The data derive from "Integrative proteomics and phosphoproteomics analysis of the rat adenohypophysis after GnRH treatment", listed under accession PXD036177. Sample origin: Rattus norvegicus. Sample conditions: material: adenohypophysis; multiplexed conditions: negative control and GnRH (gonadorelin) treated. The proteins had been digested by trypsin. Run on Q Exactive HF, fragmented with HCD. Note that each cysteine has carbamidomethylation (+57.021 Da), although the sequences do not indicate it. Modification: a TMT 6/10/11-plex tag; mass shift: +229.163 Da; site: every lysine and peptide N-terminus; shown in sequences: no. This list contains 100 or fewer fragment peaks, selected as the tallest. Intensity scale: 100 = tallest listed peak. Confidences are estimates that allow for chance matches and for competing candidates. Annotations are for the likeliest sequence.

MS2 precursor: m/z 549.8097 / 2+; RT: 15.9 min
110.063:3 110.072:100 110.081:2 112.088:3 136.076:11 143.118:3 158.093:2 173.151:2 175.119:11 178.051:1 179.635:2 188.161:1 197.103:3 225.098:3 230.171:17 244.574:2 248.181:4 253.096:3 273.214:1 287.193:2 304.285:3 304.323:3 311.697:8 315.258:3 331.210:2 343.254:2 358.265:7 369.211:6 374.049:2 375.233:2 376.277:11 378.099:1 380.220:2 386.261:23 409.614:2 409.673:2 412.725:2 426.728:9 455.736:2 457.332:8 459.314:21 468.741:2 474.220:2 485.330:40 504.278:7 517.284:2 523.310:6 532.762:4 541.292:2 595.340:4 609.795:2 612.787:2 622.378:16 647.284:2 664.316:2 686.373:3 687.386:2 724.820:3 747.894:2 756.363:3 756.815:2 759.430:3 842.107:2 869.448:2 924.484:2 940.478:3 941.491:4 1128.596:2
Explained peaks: 175.119 y1 | 375.233 y3 | 504.278 y4 | 756.363 y6 | 343.254 b1 | 595.340 b3 | 158.093 y1-NH3 | 315.258 a1 | 541.292 precursor-NH3++ | 110.072 immonium H | 112.088 immonium R-NH3 | 230.171 cleaved tag
Best hit: IHDELSR
Chance of being right: 0.80
Lower-ranked matches: something unlisted - 0.20